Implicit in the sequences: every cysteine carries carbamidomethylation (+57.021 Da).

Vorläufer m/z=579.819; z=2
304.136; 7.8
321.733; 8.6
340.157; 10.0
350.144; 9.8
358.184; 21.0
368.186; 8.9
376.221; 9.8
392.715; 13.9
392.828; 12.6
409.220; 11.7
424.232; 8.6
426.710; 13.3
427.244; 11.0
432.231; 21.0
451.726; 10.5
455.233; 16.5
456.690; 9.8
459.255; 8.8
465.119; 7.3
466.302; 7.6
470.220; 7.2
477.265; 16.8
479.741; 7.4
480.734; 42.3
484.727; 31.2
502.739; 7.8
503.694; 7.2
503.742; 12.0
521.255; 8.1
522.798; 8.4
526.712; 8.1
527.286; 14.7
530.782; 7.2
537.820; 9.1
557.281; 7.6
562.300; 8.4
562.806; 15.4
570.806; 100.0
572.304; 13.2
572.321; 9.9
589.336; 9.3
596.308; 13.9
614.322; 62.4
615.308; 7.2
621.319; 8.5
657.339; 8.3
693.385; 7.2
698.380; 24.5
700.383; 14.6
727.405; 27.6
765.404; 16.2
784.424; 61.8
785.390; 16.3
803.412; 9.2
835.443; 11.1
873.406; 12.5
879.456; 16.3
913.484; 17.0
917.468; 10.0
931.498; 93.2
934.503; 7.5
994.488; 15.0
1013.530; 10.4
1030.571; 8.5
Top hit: QVFGIHTTQK (prob. 0.99)
PTMs: none; Elemental formula: C52H83N15O15; Share of listed intensity explained: 47%; Backbone bonds with an ion: 7 of 9; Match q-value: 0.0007; Protein: Kinesin-like protein (KIF23, A5D7N6); Location: 77-86; Protein's organism: Bos taurus; Order not shown by the fragments: T8-K10
Ion assignments: precursor-H2O 2+ at 570.806, y8 at 931.498, y5 at 614.322, y7 at 784.424, y6 at 727.405, b4 at 432.231, y8-H2O at 913.484, y4 at 477.265, b7-H2O at 765.404, y7 2+ at 392.715, y5-H2O at 596.308, internal-GIHT at 409.220, y9-NH3 at 1013.530, y3 at 376.221, y4-H2O at 459.255, y9 at 1030.571

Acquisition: Species sampled: Bos taurus. enzyme=trypsin. Instrument: timsTOF.